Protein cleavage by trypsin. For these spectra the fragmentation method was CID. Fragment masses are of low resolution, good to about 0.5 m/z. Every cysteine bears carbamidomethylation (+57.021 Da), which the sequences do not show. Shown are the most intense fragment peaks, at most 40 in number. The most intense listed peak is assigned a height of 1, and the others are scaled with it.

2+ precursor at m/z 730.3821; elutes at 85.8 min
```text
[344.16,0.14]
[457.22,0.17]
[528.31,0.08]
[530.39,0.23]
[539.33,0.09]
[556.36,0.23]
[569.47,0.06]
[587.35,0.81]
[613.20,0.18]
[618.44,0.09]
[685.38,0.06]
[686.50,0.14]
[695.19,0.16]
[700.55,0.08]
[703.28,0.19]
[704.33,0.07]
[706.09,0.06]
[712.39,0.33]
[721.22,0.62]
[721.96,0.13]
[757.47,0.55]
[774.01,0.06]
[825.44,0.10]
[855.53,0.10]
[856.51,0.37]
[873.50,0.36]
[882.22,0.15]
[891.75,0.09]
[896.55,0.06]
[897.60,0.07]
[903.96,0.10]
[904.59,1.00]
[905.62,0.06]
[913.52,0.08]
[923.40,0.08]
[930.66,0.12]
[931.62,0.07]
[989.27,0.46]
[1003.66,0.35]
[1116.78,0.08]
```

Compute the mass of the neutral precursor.
By the relation M = (m/z − 1.00728) × 2, M is 1458.750 Da.

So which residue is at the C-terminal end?
Lysine (K).

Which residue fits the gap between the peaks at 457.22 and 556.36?
With a residue mass of 99.07, valine (V) matches the gap of 99.14.

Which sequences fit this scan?
  NNDLVFGIGPAGTGK (prob. 0.99)

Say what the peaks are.
| m/z | ion |
|---|---|
| 530.39 | y6 |
| 587.35 | y7 |
| 700.55 | y8 |
| 757.47 | y9 |
| 904.59 | y10 |
| 1003.66 | y11 |
| 1116.78 | y12 |
| 344.16 | b3 |
| 457.22 | b4 |
| 556.36 | b5 |
| 703.28 | b6 |
| 873.50 | b8 |
| 930.66 | b9 |
| 569.47 | y7-18 |
| 539.33 | b5-17 |
| 685.38 | b6-18 |
| 686.50 | b6-17 |
| 855.53 | b8-18 |
| 856.51 | b8-17 |
| 913.52 | b9-17 |
| 528.31 | a5 |
| 721.22 | precursor-18^2 |
| 704.33 | b6 13C |
| 905.62 | y10 13C |
| 931.62 | b9 13C |

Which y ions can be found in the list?
y6, y7, y8, y9, y10, y11 and y12.